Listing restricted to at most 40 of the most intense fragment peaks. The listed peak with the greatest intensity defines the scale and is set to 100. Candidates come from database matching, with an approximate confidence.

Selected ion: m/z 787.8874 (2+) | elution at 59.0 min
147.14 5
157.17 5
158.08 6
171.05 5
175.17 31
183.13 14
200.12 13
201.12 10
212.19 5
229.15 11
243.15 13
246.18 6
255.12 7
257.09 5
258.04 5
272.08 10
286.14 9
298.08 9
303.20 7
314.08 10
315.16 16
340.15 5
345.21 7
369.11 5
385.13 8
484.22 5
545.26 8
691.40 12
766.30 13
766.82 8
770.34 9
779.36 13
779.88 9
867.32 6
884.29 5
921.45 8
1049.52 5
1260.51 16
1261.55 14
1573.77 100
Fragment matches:
175.17	y1
1260.51	y11
315.16	b2
1261.55	y11 iso1
200.12	b1
691.40	y6
298.08	b2-NH3
921.45	y8
345.21	y3
867.32	b7-NH3
158.08	y1-NH3
1049.52	y9
884.29	b7
257.09	y2-NH3
157.17	y1-H2O
Possible peptides:
  (+43.01)-RDPNQTEFAQAVR - fairly high, 85%
  none of these - very low, 15%
Chemical formula: C65H103N23O23
Intensity explained: 34%
Backbone bonds with an ion: 7 of 12
Protein: NADP-specific glutamate dehydrogenase (gdhA, P00370)
Taxon: Escherichia coli
Order not shown by the fragments: P3-N4, T6-E7, F8-Q10, A11-V12

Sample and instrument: Sample species: Escherichia coli. The study compares the proteome of an ancestral methanol-dependent Escherichia coli strain (BW25113 ΔfrmA ΔtpiA expressing mdh, hps and phi) grown on methanol plus pyruvate with that of an evolved synthetic methylotroph grown on methanol alone. Five biological replicate cultures per strain were harvested at mid-exponential phase and analysed by label-free proteomics. The sample: material: cells. Digest: trypsin. The spectra were recorded on Orbitrap Fusion Lumos. Fragment masses are of low resolution, good to about 0.5 m/z.